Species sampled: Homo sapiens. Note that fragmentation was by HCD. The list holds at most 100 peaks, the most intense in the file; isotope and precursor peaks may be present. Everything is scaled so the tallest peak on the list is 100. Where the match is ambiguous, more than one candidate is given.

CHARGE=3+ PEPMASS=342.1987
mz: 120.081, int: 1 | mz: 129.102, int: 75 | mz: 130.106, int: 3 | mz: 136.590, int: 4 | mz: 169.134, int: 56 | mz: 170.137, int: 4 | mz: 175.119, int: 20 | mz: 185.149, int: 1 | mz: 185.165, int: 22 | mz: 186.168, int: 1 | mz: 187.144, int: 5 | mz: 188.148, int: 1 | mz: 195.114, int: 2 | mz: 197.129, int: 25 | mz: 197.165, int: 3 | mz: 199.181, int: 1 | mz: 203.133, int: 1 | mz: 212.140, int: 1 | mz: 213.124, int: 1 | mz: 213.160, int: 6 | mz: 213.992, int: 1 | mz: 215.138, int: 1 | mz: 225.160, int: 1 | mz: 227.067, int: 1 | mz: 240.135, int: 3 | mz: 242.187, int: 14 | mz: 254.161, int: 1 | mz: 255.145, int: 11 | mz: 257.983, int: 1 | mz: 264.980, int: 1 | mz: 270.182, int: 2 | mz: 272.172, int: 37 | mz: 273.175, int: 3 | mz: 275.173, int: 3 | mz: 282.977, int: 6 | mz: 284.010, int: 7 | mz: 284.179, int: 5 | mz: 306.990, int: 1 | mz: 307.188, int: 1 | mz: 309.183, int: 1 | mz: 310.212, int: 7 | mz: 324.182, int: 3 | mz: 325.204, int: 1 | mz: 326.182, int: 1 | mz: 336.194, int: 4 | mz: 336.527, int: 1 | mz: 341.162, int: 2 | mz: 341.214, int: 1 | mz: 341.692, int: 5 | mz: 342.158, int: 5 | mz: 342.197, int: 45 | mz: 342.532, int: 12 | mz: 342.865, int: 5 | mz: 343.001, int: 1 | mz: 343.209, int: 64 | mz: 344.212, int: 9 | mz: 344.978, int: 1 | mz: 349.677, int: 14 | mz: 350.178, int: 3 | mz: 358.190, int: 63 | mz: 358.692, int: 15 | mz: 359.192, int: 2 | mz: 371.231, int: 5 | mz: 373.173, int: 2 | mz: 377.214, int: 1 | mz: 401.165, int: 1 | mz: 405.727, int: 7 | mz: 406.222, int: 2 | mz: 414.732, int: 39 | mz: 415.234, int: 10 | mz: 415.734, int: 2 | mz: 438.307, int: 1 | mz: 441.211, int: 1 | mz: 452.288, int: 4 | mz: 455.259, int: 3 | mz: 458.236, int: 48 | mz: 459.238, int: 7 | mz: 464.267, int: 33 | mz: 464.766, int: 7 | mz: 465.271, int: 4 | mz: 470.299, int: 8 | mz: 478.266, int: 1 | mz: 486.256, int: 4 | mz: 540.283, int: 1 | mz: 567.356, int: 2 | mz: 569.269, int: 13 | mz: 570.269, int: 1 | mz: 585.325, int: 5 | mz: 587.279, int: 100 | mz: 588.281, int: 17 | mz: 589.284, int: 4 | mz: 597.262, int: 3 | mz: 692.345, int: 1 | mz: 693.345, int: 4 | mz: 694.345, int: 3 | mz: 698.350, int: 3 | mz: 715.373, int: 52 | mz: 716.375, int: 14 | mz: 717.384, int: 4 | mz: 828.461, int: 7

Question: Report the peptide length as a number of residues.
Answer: It has 9 residues.

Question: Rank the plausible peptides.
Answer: PVLKEDAPR, probability 99%

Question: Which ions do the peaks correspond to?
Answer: y2^2+ = 136.590 | a2 = 169.134 | a2 13C = 170.137 | y1 = 175.119 | int. VL-CO = 185.165 | int. VL-CO 13C = 186.168 | b2 = 197.129 | int. VL = 213.160 | int. LK = 242.187 | y2-H2O = 254.161 | y2-NH3 = 255.145 | y2 = 272.172 | y2 13C = 273.175 | b5-H2O^2+ = 275.173 | b5^2+ = 284.179 | b3 = 310.212 | y3-NH3 = 326.182 | precursor-H2O^3+ = 336.194 | precursor-H2O^3+ 13C = 336.527 | precursor^3+ = 342.197 | precursor^3+ 13C = 342.532 | precursor^3+ 13C2 = 342.865 | y6-NH3^2+ = 349.677 | y6-NH3^2+ 13C = 350.178 | y6^2+ = 358.190 | y6^2+ 13C = 358.692 | y6^2+ 13C2 = 359.192 | int. LKE = 371.231 | int. KED = 373.173 | b7^2+ = 377.214 | y7-H2O^2+ = 405.727 | y7-NH3^2+ = 406.222 | y7^2+ = 414.732 | y7^2+ 13C = 415.234 | y7^2+ 13C2 = 415.734 | b4 = 438.307 | y4-NH3 = 441.211 | y8-H2O^2+ = 455.259 | y4 = 458.236 | y4 13C = 459.238 | y8^2+ = 464.267 | y8^2+ 13C = 464.766 | y8^2+ 13C2 = 465.271 | int. VLKE = 470.299 | int. LKED = 486.256 | b5 = 567.356 | y5-H2O = 569.269 | y5-H2O 13C = 570.269 | y5 = 587.279 | y5 13C = 588.281 | y5 13C2 = 589.284 | y6-NH3 = 698.350 | y6 = 715.373 | y6 13C = 716.375 | y6 13C2 = 717.384 | y7 = 828.461

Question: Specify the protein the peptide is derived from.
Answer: Kv channel-interacting protein 4 (KCNIP4, Q6PIL6), residues 198 to 206.

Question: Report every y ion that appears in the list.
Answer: y1, y2, y4, y5, y6, y7 and y8.